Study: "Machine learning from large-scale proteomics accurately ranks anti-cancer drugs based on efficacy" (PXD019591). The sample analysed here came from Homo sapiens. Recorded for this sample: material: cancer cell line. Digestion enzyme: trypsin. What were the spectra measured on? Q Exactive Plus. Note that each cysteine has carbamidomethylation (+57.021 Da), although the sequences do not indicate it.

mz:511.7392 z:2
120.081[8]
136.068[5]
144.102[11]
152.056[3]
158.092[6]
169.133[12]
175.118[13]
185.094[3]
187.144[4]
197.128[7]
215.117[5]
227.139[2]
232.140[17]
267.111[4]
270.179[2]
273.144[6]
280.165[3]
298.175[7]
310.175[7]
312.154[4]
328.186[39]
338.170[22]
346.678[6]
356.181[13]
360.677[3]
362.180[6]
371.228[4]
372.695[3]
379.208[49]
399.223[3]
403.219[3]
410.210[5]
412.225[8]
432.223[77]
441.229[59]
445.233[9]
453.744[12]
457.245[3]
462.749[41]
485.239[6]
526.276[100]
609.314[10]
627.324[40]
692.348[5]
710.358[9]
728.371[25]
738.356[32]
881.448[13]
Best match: T(ph)LTTFFGR
Conf.: 99%
Also possible: none
Mods: phosphorylation on T1
Mass error: +0.4 ppm
Measured neutral mass: 1021.464 Da
Cleavage: one end was not made by the enzyme
Order not fixed by the main ion series: T1-L2
Identified fragments:
imm(F) 120.081
y1-NH3 158.092
y1 175.118
b2-H3PO4 197.128
y2 232.140
a2 267.111
b3-H3PO4 298.175
y3-NH3 362.180
y3 379.208
b4-H3PO4 399.223
y7-H2O^2 412.225
p-H3PO4^2 462.749
y4 526.276
y5-H2O 609.314
y5 627.324
y6-H2O 710.358
y6 728.371